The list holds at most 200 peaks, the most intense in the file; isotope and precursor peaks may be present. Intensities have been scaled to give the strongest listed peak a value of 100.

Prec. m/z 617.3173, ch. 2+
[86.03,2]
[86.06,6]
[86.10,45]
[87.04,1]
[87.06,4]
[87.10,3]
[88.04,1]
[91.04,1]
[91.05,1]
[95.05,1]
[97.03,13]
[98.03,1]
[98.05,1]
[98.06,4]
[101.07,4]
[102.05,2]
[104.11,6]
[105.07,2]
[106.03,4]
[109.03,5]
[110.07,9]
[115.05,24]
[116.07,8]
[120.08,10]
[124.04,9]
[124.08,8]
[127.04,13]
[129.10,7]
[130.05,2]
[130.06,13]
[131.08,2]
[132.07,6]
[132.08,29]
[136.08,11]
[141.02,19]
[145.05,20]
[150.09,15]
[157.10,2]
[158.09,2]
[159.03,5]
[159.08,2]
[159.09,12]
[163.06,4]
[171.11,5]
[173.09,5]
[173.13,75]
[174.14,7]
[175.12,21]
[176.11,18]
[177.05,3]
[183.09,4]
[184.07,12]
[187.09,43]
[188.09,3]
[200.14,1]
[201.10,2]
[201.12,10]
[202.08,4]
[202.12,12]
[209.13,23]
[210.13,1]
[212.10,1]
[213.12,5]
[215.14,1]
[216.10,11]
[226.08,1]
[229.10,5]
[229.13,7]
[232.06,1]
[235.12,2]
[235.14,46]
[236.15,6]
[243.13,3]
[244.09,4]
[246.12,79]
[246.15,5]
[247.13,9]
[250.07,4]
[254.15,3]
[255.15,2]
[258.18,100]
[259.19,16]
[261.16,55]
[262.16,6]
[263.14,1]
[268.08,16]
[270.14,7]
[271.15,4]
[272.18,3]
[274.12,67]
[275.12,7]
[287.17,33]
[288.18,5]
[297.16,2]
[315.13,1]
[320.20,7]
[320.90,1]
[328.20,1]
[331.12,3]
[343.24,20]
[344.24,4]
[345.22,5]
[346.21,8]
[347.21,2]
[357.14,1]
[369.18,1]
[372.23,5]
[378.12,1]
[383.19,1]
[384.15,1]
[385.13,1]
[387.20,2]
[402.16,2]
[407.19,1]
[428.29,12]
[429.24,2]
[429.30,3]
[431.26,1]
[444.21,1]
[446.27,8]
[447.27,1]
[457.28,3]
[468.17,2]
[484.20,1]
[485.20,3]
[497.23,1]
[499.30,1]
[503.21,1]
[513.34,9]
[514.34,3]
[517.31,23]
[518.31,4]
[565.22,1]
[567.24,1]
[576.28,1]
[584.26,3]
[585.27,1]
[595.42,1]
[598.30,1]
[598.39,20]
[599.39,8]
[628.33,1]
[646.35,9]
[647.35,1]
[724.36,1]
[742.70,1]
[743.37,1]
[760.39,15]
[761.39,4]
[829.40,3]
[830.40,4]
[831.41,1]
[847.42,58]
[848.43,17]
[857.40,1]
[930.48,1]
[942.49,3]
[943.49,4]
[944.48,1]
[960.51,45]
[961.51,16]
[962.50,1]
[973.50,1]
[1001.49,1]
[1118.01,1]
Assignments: 86.10 (imm(L/I)), 87.06 (imm(N)), 87.10 (imm(L/I) 13C), 102.05 (imm(E)), 158.09 (y1-NH3), 159.09 (imm(W)), 175.12 (y1), 229.13 (y2-NH3), 246.12 (a2), 246.15 (y2), 247.13 (a2 13C), 274.12 (b2), 275.12 (b2 13C), 315.13 (internal-NEA), 328.20 (y3-NH3), 331.12 (internal-SNE), 345.22 (y3), 387.20 (b3), 402.16 (internal-SNEA), 429.24 (y4-NH3), 444.21 (internal-LSNE), 446.27 (y4), 499.30 (y5-H2O), 517.31 (y5), 518.31 (y5 13C), 628.33 (y6-H2O), 646.35 (y6), 647.35 (y6 13C), 743.37 (y7-NH3), 760.39 (y7), 761.39 (y7 13C), 830.40 (y8-NH3), 831.41 (y8-NH3 13C), 847.42 (y8), 848.43 (y8 13C), 942.49 (y9-H2O), 960.51 (y9), 961.51 (y9 13C)
Call: SWLSNEATVAR
How sure: almost certain, 99%
Calculated monoisotopic mass: 1232.6149 Da
Matched intensity: 33%
Bonds covered: 9 of 10
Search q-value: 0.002

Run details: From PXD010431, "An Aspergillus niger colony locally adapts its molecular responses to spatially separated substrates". The sample was obtained from Aspergillus niger. The sample: extract: tryptic peptides. Digestion was done with trypsin. Data acquired on Q Exactive.